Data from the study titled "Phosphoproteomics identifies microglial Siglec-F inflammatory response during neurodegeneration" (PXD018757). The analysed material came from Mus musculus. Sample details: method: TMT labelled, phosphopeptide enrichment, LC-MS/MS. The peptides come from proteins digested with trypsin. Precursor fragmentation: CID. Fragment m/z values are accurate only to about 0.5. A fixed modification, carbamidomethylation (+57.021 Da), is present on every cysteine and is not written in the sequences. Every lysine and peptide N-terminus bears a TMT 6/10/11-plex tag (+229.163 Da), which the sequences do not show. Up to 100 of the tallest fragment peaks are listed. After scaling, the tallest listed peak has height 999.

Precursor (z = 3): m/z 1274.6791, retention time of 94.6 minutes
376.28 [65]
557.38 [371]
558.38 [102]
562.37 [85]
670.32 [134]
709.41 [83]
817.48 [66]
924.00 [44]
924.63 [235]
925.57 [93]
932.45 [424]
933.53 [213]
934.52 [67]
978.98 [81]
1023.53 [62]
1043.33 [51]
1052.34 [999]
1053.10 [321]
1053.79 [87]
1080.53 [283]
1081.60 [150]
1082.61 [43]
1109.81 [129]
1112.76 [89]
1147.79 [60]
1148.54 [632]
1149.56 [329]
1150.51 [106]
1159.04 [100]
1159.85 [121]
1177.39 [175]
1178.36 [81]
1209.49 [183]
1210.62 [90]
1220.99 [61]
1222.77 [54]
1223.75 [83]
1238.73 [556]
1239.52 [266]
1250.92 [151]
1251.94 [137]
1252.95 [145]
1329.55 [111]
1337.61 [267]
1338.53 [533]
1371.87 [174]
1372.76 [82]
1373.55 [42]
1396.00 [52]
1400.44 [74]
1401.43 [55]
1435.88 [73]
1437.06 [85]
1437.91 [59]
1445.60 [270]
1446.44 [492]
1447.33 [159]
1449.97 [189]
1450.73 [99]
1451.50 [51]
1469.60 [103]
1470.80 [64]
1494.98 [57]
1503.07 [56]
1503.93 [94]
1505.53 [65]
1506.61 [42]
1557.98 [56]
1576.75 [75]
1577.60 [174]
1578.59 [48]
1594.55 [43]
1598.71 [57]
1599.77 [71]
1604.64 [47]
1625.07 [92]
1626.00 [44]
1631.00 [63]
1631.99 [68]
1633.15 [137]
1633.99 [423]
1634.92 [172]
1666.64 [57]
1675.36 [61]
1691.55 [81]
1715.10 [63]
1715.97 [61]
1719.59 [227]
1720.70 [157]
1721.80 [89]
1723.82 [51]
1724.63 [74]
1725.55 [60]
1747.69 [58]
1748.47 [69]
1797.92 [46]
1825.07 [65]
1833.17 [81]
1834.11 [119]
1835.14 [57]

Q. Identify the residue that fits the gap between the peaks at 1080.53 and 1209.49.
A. The distance between the peaks is 128.96, which fits the residue mass of glutamate (E), 129.04.

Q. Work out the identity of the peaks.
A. 376.28 [y1] | 562.37 [y3] | 709.41 [y4] | 1023.53 [y7] | 1080.53 [y8] | 1209.49 [y9] | 1469.60 [y11] | 1598.71 [y12] | 1052.34 [y14(2+)] | 1109.81 [y15(2+)] | 1159.04 [y16(2+)] | 1223.75 [y17(2+)] | 1337.61 [y20(2+)] | 1445.60 [y22(2+)] | 1503.07 [y23(2+)] | 1633.15 [y25(2+)] | 557.38 [b3] | 670.32 [b4] | 817.48 [b5] | 932.45 [b6] | 1148.54 [b8] | 1505.53 [b12] | 1604.64 [b13] | 1719.59 [b14] | 1112.76 [b16(2+)] | 1177.39 [b17(2+)] | 1250.92 [b18(2+)] | 1371.87 [b20(2+)] | 1400.44 [b21(2+)] | 1449.97 [b22(2+)] | 1631.00 [b25(2+)] | 1723.82 [b27(2+)] | 924.63 [y6 or y21-H2O(3+)] | 558.38 [b3+i] | 933.53 [b6+i] | 1081.60 [y8+i] | 1149.56 [b8+i] | 1210.62 [y9+i] | 1470.80 [y11+i] | 1506.61 [b12+i] | 1720.70 [b14+i]

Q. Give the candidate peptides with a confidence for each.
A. VIDIFDTDGNGEVDFKEFIEGVSQFSVK
Estimated confidence: 0.99

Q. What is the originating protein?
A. Calcineurin subunit B type 1 (Ppp3r1, Q63810), residues 58 to 85.

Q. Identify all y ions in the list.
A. y1, y3, y4, y7, y8, y9, y11, y12, y14, y15, y16, y17, y20, y22, y23 and y25.

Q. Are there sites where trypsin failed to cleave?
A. 1 skipped, after K16.